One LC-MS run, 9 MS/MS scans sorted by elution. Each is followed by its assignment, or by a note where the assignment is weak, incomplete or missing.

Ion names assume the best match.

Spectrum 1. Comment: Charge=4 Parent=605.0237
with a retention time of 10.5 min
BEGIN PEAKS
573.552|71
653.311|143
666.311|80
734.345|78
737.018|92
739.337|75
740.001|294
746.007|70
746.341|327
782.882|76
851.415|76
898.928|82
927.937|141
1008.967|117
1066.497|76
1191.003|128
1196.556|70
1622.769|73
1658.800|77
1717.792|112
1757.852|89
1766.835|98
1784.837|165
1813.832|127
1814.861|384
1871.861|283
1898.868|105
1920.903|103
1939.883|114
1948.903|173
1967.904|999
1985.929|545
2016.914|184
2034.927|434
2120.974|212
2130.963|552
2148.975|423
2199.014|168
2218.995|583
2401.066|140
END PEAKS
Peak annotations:
739.34,y20³⁺
746.01,b21³⁺
1066.50,b20-NH3²⁺
1898.87,b18
1967.90,b19-H2O
1985.93,b19
2034.93,y19-H2O
2120.97,a20
2130.96,b20-H2O
2148.98,b20
2199.01,y20-NH3
2219.00,b21-NH3
Rank 1: SNYGPPQGKQKGYNHGQGSYSY
ID confidence: 0.60

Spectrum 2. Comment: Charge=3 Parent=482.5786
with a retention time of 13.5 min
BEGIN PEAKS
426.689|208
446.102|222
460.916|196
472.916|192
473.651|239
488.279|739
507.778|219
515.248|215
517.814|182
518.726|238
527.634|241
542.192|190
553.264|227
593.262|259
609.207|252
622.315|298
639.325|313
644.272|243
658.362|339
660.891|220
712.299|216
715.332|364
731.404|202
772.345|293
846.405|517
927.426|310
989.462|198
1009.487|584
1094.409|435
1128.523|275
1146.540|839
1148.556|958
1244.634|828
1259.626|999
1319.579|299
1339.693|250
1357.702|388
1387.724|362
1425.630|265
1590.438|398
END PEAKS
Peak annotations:
488.28,y4
515.25,b9²⁺
715.33,b6
731.40,y6
1009.49,y8
1128.52,y9-H2O
1146.54,y9
1259.63,y10
Rank 1: SVIHYDDKAIER
ID confidence: 0.99
Theoretical neutral mass: 1444.7310 Da; Share of listed intensity explained: 30%; From protein: Chromodomain-helicase-DNA-binding protein 4 (CHD4, Q14839)

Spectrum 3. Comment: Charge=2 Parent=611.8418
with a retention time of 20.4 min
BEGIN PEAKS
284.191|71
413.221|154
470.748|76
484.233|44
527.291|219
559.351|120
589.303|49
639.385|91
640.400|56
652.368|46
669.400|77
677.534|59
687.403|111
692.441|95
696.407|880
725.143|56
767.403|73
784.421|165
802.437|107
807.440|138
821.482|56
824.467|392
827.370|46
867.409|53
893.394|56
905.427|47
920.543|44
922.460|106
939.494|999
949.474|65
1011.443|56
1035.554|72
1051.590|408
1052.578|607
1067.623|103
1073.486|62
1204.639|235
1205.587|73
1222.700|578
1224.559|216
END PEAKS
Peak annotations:
284.19,b3
413.22,y3
639.39,y5
696.41,y6
807.44,y7-NH3
824.47,y7
922.46,y8-NH3
939.49,y8
1035.55,y9-NH3
1052.58,y9
1067.62,b10
Rank 1: AVIDQGLITRH
ID confidence: 0.99
Theoretical neutral mass: 1221.6830 Da; Share of listed intensity explained: 52%; From protein: Uncharacterized protein C11orf98 (C11orf98, E9PRG8)

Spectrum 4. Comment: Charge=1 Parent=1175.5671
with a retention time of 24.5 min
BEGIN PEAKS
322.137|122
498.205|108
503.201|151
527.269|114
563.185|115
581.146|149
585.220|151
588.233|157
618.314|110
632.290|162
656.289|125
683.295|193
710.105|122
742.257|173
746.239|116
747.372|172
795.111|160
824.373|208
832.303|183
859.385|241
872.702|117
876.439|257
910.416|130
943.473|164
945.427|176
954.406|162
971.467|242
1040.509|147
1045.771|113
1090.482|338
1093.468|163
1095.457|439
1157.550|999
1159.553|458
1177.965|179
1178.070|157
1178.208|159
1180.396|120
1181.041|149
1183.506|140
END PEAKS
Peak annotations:
618.31,y5
747.37,y6
859.39,y7-NH3
876.44,y7
943.47,a9
971.47,b9
1157.55,parent-H2O
Rank 1: EVAEESGRLW
ID confidence: 0.90
Theoretical neutral mass: 1174.5619 Da; Share of listed intensity explained: 28%; From protein: Thioredoxin domain-containing protein 15 (TXNDC15, Q96J42)

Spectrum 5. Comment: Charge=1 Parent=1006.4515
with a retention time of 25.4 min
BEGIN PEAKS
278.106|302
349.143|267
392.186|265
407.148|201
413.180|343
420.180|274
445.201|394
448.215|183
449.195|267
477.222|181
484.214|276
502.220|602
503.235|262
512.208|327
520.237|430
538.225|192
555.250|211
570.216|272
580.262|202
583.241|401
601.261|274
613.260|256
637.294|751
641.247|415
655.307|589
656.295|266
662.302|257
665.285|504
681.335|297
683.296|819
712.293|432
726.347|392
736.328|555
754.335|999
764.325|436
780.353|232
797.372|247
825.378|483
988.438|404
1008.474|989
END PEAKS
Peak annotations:
445.20,b4-H2O
502.22,b5-H2O
520.24,b5
601.26,y6
655.31,a6
665.29,b6-H2O
683.30,b6
726.35,a7
736.33,b7-H2O
754.34,b7
764.33,y7
797.37,a8
825.38,b8
988.44,parent-H2O
Rank 1: EIYGGYAAY
ID confidence: 0.99
Theoretical neutral mass: 1005.4444 Da; Share of listed intensity explained: 46%; From protein: RNA binding protein fox-1 homolog 3 (RBFOX3, A6NFN3)

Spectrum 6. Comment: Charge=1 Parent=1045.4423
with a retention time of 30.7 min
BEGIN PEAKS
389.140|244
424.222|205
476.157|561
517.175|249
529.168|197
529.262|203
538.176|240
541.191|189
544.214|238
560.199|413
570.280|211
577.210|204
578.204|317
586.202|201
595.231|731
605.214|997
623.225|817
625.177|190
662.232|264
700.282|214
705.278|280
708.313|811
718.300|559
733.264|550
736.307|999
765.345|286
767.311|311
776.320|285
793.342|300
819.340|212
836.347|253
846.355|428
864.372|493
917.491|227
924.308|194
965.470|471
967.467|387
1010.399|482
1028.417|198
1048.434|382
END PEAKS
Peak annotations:
389.14,b4
476.16,b5
570.28,y5
595.23,a6
605.21,b6-H2O
623.23,b6
708.31,a7
718.30,b7-H2O
736.31,b7
765.35,a8
793.34,b8
846.36,b9-H2O
864.37,b9
1028.42,parent-NH3
Rank 1: SEDGSFIGAY
ID confidence: 0.99
Theoretical neutral mass: 1044.4400 Da; Share of listed intensity explained: 51%; From protein: Neural cell adhesion molecule L1-like protein (CHL1, O00533)

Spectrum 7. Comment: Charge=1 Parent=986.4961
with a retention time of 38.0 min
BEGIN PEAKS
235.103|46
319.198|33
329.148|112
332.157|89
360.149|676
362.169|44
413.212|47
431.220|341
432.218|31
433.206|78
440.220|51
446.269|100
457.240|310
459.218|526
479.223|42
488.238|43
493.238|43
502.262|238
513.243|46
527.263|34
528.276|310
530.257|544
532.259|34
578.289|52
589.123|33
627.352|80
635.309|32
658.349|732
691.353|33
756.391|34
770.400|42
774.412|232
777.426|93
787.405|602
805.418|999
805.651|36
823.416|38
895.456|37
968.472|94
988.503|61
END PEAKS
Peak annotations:
329.15,y2
332.16,a3
360.15,b3
362.17,DFV internal
431.22,a4
432.22,a4 M+1
433.21,DFVA internal
446.27,FVAK internal
457.24,y3
459.22,b4
502.26,a5
528.28,y4
530.26,b5
627.35,y5
658.35,b6
774.41,y6
777.43,a7
787.41,b7-H2O
805.42,b7
968.47,parent-H2O
Rank 1: PDFVAKFY
ID confidence: 0.99
Theoretical neutral mass: 985.4909 Da; Share of listed intensity explained: 88%; From protein: Uncharacterized protein C14orf119 (C14orf119, Q9NWQ9)

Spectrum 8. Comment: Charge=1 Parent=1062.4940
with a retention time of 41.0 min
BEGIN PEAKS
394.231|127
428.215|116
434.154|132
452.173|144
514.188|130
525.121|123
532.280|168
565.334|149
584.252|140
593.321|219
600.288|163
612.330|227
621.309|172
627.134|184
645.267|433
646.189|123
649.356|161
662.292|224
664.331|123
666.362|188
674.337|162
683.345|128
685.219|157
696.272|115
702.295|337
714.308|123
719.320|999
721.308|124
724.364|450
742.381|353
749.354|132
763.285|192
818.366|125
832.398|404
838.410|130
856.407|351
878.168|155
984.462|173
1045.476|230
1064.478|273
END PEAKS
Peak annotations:
434.15,y4-H2O
452.17,y4
593.32,b6-H2O
645.27,y6-NH3
662.29,y6
702.30,y7-NH3
719.32,y7
724.36,b7-H2O
742.38,b7
832.40,y8
838.41,b8-H2O
856.41,b8
1045.48,parent-NH3
Rank 1: ETIGPLMNGM
ID confidence: 0.99
Theoretical neutral mass: 1061.4886 Da; Share of listed intensity explained: 51%; From protein: DnaJ homolog subfamily C member 13 (DNAJC13, O75165)

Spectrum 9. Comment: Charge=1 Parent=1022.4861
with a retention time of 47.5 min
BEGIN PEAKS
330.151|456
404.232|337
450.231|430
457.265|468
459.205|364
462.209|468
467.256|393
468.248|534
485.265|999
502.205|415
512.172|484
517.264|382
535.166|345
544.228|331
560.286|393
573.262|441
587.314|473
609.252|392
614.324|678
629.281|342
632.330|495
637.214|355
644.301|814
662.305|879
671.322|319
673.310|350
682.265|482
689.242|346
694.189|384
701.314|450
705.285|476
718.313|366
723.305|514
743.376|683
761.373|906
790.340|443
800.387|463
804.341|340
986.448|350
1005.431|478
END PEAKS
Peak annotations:
457.27,a5
467.26,b5-H2O
485.27,b5
609.25,y5
614.32,b6-H2O
632.33,b6
705.29,y6-H2O
723.31,y6
761.37,b7
800.39,b8-H2O
Rank 1: TVVNAFEGW
ID confidence: 0.99
Theoretical neutral mass: 1021.4869 Da; Share of listed intensity explained: 30%; From protein: ATP-dependent DNA/RNA helicase DHX36 (DHX36, Q9H2U1)

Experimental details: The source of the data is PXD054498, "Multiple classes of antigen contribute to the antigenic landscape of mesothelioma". This one is from Homo sapiens. Conditions of this sample: material: pleural effusion cells; clinical group: epithelioid malignant pleural mesothelioma; extract: HLA class I peptides (W6/32 immunoprecipitation). The experiment did not involve protease digestion of the sample. Source instrument: Bruker Daltonics timsTOF series.